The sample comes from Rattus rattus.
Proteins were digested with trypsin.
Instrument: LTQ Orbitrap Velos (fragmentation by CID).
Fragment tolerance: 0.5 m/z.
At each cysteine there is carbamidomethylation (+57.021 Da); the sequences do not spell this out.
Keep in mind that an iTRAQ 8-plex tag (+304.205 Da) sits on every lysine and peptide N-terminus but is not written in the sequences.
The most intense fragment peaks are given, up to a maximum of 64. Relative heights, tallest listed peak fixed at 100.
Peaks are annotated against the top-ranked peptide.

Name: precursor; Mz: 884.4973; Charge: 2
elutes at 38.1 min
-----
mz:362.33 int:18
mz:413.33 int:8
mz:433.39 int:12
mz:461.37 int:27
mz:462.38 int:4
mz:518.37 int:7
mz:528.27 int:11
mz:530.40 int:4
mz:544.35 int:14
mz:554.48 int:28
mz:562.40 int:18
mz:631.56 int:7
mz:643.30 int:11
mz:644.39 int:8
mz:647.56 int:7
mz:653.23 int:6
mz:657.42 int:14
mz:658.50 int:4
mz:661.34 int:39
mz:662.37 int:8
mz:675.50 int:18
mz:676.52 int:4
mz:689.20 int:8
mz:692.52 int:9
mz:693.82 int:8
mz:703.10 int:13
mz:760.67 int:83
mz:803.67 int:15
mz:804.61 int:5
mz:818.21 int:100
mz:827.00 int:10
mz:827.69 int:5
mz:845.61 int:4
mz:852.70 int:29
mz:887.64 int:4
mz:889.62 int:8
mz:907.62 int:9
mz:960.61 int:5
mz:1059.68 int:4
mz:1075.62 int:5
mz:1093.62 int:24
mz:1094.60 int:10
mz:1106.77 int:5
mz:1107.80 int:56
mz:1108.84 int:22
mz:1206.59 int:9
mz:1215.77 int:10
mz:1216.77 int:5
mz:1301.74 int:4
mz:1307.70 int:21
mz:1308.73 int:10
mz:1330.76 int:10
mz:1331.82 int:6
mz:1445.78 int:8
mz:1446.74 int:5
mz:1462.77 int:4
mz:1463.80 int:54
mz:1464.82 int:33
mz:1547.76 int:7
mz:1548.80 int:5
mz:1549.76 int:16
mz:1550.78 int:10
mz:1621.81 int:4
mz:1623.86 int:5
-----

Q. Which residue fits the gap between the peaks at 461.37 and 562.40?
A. Here the gap is 101.03, a match for threonine (T) with its residue mass of 101.05.

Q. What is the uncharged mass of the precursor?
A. Evaluating 2 × (m/z − 1.00728) gives 1766.980 Da.

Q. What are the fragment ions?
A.
y6	661.34
y7	1093.62
y8	1206.59
y9	1307.70
b1	362.33
b2	461.37
b3	562.40
b4	675.50
b5	1107.80
b5^2	554.48
b8^2	703.10
b9^2	760.67
b10^2	818.21
y6-H2O	643.30
y7-H2O	1075.62
b3-H2O	544.35
b4-H2O	657.42
a2	433.39
a4	647.56
b2 isotope	462.38
y6 isotope	662.37
b4 isotope	676.52
y7 isotope	1094.60
b5 isotope	1108.84
y9 isotope	1308.73

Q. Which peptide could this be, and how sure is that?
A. GVTIKPTVDDD (high, 99%)

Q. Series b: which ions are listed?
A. b1, b2, b3, b4, b5, b8, b9 and b10.

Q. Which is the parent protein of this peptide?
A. Eukaryotic translation initiation factor 2 subunit 3, X-linked (Eif2s3, P81795, Rattus norvegicus), residues 462 to 472.

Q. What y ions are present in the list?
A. y6, y7, y8 and y9.